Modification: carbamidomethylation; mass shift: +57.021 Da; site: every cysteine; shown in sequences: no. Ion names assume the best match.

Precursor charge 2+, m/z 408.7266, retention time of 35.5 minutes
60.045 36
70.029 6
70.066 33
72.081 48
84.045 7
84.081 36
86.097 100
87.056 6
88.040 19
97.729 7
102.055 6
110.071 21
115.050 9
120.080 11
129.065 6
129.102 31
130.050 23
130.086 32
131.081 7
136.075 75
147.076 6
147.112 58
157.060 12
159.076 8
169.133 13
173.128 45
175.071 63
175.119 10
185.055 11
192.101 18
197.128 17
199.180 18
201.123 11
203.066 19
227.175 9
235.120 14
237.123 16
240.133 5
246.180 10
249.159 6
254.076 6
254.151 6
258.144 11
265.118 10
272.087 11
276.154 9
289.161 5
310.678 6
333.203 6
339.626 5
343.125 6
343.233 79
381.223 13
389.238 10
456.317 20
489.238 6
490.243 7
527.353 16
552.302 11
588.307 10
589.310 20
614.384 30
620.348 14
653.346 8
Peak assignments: {"147.112": "y1 +K", "246.180": "y2 +V", "343.233": "y3 +P", "456.317": "y4 +L", "527.353": "y5 +A", "614.384": "y6 +S", "203.066": "b2 +DS", "129.102": "y1-H2O", "130.086": "y1-NH3", "185.055": "b2-H2O", "272.087": "b3-H2O", "343.125": "b4-H2O", "88.040": "a1", "175.071": "a2", "131.081": "int SA-CO", "159.076": "int SA", "169.133": "int PV-CO", "197.128": "int PV", "60.045": "Imm-S", "70.066": "Imm-P", "72.081": "Imm-V", "84.081": "Imm-K-NH3", "86.097": "Imm-L/I"}
Peptide: DSSALPVK (99%)
Molecular formula: C35H61N9O13; Calculated monoisotopic mass: 815.4389 Da; Cleavages seen: 6 of 7; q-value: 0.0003; Protein match: DmX-like protein 2 (Dmxl2, Q8BPN8); Order taken from the database: D1-S2

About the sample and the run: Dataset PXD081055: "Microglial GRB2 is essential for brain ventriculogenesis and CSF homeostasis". The sample comes from Mus musculus. Conditions of this sample: material: whole brain; genotype: wild type (Grb2 fl/fl control). The proteins were cleaved with trypsin. Mass spectrometer: Q Exactive Plus. Fragmentation method: HCD.